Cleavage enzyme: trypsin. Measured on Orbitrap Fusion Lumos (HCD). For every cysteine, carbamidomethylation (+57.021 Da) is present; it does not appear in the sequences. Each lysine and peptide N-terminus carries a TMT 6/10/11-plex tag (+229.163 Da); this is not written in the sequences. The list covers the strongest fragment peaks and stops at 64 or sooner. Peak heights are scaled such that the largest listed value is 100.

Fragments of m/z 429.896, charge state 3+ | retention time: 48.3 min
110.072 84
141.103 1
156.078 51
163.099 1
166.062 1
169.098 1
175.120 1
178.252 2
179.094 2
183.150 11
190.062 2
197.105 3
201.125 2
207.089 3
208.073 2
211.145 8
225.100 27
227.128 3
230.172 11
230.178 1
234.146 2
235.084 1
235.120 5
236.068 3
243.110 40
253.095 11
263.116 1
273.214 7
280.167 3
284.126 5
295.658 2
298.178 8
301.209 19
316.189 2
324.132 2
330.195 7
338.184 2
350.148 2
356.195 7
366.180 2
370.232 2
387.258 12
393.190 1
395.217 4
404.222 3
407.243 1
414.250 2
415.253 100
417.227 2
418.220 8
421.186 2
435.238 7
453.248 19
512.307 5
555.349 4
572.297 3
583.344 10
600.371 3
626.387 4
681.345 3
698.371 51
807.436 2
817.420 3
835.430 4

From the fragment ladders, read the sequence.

In neutral form, the 3+ precursor at m/z 429.896 has a mass of 1286.666 Da.

Take water plus a proton (19.018) as the start and read the y series from the C-terminus:
y1 156.078: +137.060 = H
y2 243.110: +87.032 = S
y3 356.195: +113.085 = L/I
y4 453.248: +97.053 = P
Gap between the last y ion and the whole peptide (MH+): 834.43 = a gap, not read here

b series (read from the N-terminus; start 1.007, a proton):
b1 301.209: +300.202 = A with the terminal +229.16
b2 415.253: +114.044 = N
b3 512.307: +97.054 = P
b4 583.344: +71.037 = A
b5 698.371: +115.027 = D
b6 835.430: +137.059 = H

For the matched peptide, ANPADHPLSH, the calculated mass is 1286.657 Da. Caveat: nothing in these steps tells L from I.

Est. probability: 99%
Ions assigned: 415.25 b2; 110.07 H immonium; 698.37 b5; 156.08 y1; 243.11 y2; 225.10 y2-H2O; 301.21 b1; 453.25 y4; 387.26 a2; 183.15 int. PL-CO; 230.17 whole tag; 253.10 int. DH; 583.34 b4; 298.18 int. PLS; 211.15 int. PL; 418.22 b6²⁺; 273.21 a1; 356.20 y3; 435.24 y4-H2O; 235.12 int. HP; 512.31 b3; 284.13 int. PAD; 555.35 a4; 835.43 b6; 280.17 int. PLS-H2O; 817.42 b6-H2O; 227.13 y4²⁺; 681.35 b5-NH3; 572.30 y5-H2O; 421.19 int. PADH; 350.15 int. DHP; 201.13 int. LS; 338.18 y3-H2O; 324.13 int. ADH; 295.66 y5²⁺; 807.44 a6; 169.10 int. PA; 141.10 int. PA-CO